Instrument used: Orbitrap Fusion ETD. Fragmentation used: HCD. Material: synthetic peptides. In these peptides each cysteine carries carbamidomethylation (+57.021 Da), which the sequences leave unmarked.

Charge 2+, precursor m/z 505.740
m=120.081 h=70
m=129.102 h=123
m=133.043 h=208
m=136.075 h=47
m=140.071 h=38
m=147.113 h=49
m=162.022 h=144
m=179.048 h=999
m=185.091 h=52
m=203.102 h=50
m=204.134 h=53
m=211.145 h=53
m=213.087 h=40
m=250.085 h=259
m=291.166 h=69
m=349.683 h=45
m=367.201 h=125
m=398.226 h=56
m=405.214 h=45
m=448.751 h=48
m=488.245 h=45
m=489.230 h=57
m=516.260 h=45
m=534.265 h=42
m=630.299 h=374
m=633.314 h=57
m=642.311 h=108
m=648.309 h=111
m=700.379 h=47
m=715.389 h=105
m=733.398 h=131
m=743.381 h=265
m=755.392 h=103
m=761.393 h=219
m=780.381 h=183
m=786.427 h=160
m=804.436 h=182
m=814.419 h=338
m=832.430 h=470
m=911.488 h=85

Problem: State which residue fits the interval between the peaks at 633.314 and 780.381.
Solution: The match is phenylalanine (F): gap 147.067, residue mass 147.068.

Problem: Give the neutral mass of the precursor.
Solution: Applying (m/z − 1.00728) × 2 yields 1009.465 Da.

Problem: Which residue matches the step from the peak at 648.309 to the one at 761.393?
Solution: Subtraction gives 113.084, which matches the residue mass of leucine or isoleucine (L/I) (113.084).

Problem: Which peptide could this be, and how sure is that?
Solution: ETFRNLAC - 99%

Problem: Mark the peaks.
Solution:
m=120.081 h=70 immonium F
m=129.102 h=123 ?
m=133.043 h=208 immonium C(cam)
m=136.075 h=47 ?
m=140.071 h=38 ?
m=147.113 h=49 ?
m=162.022 h=144 ?
m=179.048 h=999 y1
m=185.091 h=52 ?
m=203.102 h=50 a2
m=204.134 h=53 ?
m=211.145 h=53 ?
m=213.087 h=40 b2-18
m=250.085 h=259 y2
m=291.166 h=69 ?
m=349.683 h=45 ?
m=367.201 h=125 ?
m=398.226 h=56 ?
m=405.214 h=45 ?
m=448.751 h=48 ?
m=488.245 h=45 ?
m=489.230 h=57 ?
m=516.260 h=45 b4-18
m=534.265 h=42 b4
m=630.299 h=374 b5-18
m=633.314 h=57 y5
m=642.311 h=108 ?
m=648.309 h=111 b5
m=700.379 h=47 ?
m=715.389 h=105 ?
m=733.398 h=131 a6
m=743.381 h=265 b6-18
m=755.392 h=103 ?
m=761.393 h=219 b6
m=780.381 h=183 y6
m=786.427 h=160 ?
m=804.436 h=182 a7
m=814.419 h=338 b7-18
m=832.430 h=470 b7
m=911.488 h=85 ?

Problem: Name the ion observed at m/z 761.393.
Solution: The peak at m/z 761.393 is the ion b6, which here means the first 6 residues (ETFRNL), charge 1+.